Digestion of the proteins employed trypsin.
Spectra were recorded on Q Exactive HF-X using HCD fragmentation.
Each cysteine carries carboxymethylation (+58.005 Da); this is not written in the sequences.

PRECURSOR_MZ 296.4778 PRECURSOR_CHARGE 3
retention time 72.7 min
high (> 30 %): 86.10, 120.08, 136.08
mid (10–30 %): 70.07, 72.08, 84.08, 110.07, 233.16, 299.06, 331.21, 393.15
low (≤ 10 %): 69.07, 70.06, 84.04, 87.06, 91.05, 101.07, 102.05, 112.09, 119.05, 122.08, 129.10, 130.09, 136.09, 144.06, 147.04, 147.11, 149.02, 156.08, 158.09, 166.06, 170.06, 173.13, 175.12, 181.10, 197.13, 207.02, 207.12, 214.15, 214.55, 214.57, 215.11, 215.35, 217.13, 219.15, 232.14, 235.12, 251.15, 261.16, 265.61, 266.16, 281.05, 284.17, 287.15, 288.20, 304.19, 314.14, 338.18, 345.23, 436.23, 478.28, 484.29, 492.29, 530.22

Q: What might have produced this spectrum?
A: LFPHCGR
Probability correct: 99%
Competing matches: nothing close

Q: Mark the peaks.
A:
175.12 y1
232.14 y2
393.15 y3
530.22 y4
265.61 y4++
314.14 y5++
261.16 b2
158.09 y1-NH3
215.11 y2-NH3
233.16 a2
207.12 int(PH-CO)
235.12 int(PH)
70.07 Imm-P
86.10 Imm-L/I
110.07 Imm-H
112.09 Imm-R-NH3
120.08 Imm-F

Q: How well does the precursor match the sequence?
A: Theory gives m/z 296.4779; the error is then -0.4 ppm.

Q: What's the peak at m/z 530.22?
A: You are looking at y4 at m/z 530.22, which corresponds to the last 4 residues (HCGR), charge 1+.

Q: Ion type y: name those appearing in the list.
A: y1, y2, y3, y4 and y5.

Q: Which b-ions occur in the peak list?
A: b2.